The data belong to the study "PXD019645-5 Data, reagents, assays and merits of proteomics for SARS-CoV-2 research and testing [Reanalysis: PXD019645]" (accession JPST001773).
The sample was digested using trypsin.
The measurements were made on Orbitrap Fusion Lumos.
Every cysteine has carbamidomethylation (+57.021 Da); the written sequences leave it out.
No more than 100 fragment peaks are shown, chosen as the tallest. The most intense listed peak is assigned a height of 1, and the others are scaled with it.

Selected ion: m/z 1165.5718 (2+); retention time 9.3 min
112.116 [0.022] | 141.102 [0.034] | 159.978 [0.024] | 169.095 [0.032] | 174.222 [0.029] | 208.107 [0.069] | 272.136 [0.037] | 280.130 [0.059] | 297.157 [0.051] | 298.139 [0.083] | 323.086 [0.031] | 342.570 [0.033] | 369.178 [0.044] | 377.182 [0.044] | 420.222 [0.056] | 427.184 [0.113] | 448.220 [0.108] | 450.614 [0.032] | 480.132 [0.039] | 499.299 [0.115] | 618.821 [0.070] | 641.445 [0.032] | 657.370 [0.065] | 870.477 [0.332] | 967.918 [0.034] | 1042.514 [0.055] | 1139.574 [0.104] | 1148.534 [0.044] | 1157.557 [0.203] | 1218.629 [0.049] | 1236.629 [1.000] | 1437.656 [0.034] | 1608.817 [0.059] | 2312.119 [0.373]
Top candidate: QPAPAEENGSLPPGDAAASAPLGGR
Probability correct: 90%
Other contenders: nothing close
Modified residues: none
Calculated monoisotopic mass: 2329.1299 Da
Error: -0.3 ppm
Cleavages seen: 7 of 24
Stretches of unproven order: Q1-A3, P4-L11, G14-D15, S19-A20, P21-R25
Annotation:
141.102 → int. PA-CO
169.095 → int. PA
208.107 → b2-H2O
272.136 → y3-NH3
280.130 → b3-NH3
297.157 → b3
298.139 → int. PAE
369.178 → int. APAE
377.182 → b4-NH3
427.184 → int. PAEE
448.220 → b5-NH3
499.299 → y5
618.821 → y14++
657.370 → y7
870.477 → y10
1042.514 → y12
1139.574 → y13
1218.629 → y14-H2O
1236.629 → y14